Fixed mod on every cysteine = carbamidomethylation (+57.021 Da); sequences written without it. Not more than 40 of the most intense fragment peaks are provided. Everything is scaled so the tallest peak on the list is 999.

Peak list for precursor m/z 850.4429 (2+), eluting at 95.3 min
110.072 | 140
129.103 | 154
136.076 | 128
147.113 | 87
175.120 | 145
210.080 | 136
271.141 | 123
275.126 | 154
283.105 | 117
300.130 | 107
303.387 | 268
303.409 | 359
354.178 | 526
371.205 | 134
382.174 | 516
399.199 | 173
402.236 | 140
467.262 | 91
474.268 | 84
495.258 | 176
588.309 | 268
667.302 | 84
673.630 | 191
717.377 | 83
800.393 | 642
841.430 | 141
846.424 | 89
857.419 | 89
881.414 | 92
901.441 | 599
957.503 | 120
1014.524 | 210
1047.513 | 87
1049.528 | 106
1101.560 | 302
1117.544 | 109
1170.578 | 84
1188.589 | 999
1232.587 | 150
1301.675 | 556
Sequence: QGGGVISSITPDENLGR
ID confidence: high
Lower-ranked matches: n/a
Error: +10.3 ppm; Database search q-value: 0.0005; Taxon: Drosophila melanogaster; Observed mass: 1698.871 Da; Stretches of unproven order: Q1-G4, P11-D12, E13-G16
What each peak is: y1 (175.120), int. GGGV (271.141), b4-NH3 (283.105), b4 (300.130), a5 (371.205), b5-NH3 (382.174), b5 (399.199), b6-NH3 (495.258), y5 (588.309), y7 (800.393), p-H2O^2+ (841.430), y8 (901.441), y9 (1014.524), y10 (1101.560), y11-H2O (1170.578), y11 (1188.589), y12 (1301.675)

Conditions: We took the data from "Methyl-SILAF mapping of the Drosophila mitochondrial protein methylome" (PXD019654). Species of origin: Drosophila melanogaster. For digestion, trypsin was used. Fragmentation was carried out by HCD.